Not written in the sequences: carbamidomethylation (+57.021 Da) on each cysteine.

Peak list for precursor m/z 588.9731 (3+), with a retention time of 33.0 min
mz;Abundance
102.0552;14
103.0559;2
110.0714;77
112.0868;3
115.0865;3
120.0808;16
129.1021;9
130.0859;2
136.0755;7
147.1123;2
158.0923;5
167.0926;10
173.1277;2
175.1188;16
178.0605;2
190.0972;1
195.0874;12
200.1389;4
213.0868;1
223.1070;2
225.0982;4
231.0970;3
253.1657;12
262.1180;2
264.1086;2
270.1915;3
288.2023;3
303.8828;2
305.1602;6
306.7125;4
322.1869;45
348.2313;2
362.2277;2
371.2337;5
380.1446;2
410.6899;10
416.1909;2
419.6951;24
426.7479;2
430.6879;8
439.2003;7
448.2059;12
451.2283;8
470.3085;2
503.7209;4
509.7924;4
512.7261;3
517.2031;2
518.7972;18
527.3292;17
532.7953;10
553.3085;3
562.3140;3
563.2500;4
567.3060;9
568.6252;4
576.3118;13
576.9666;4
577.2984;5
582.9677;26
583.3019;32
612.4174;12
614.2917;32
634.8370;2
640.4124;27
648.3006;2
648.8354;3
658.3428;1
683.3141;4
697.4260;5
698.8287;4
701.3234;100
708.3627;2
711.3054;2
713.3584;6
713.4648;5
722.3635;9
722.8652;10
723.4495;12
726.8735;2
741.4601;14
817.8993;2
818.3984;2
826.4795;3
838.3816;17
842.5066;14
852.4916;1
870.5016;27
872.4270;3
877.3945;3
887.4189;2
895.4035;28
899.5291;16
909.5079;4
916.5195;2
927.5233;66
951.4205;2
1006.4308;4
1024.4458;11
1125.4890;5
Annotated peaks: y1 +R = 175.1188 | y2 +F = 322.1869 | y3 +E = 451.2283 | y4 +Y = 614.2917 | y5 +S = 701.3234 | y6 +H = 838.3816 | y6²⁺ = 419.6951 | y7 +G = 895.4035 | y7²⁺ = 448.2059 | y8 +E = 1024.4458 | y8²⁺ = 512.7261 | y9 +T = 1125.4890 | y9²⁺ = 563.2500 | y11²⁺ +GL = 648.3006 | y12²⁺ +T = 698.8287 | b2 +LR = 270.1915 | b4 +VT = 470.3085 | b5 +G = 527.3292 | b6 +L = 640.4124 | b7 +T = 741.4601 | b7²⁺ = 371.2337 | b8 +E = 870.5016 | b9 +G = 927.5233 | b10²⁺ +H = 532.7953 | b11²⁺ +S = 576.3118 | b13²⁺ +YE = 722.3635 | y1-NH3 = 158.0923 | y2-NH3 = 305.1602 | y5-H2O = 683.3141 | y6-H2O²⁺ = 410.6899 | y7-H2O = 877.3945 | y7-H2O²⁺ = 439.2003 | y8-H2O = 1006.4308 | y8-H2O²⁺ = 503.7209 | y14-NH3²⁺ = 817.8993 | b2-NH3 = 253.1657 | b7-H2O = 723.4495 | b7-H2O²⁺ = 362.2277 | b8-H2O = 852.4916 | b8-H2O²⁺ = 426.7479 | b9-H2O = 909.5079 | b11-H2O²⁺ = 567.3060 | b12-H2O²⁺ = 648.8354 | b13-H2O²⁺ = 713.3584 | a6 = 612.4174 | a7 = 713.4648 | a8 = 842.5066 | a9 = 899.5291 | p-H2O³⁺ = 582.9677 | internal GH-CO = 167.0926 | internal GH = 195.0874 | internal TE-H2O = 213.0868 | internal HS = 225.0982 | internal TE = 231.0970 | internal SYE = 380.1446 | internal HSYE = 517.2031 | imm E = 102.0552 | imm H = 110.0714 | imm R-NH3 = 112.0868 | imm F = 120.0808 | imm Y = 136.0755 | p-H2O³⁺ isotope = 583.3019 | b13²⁺ isotope = 722.8652 | y14-NH3²⁺ isotope = 818.3984
Top hit: LRVTGLTEGHSYEFR
Posterior probability: 99%
PTMs: none | Calculated monoisotopic mass: 1763.8955 Da | Explained intensity: 88% | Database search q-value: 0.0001 | Protein's organism: Homo sapiens | Precursor neutral mass: 1763.897 Da | Order taken from the database: L1-R2

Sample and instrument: The sample material stems from Homo sapiens. Sample conditions: material: right atrium biopsy; clinical group: mitral valve regurgitation; fraction: 12. Cleavage enzyme: trypsin. Fragment spectra were generated by HCD and measured on Q Exactive.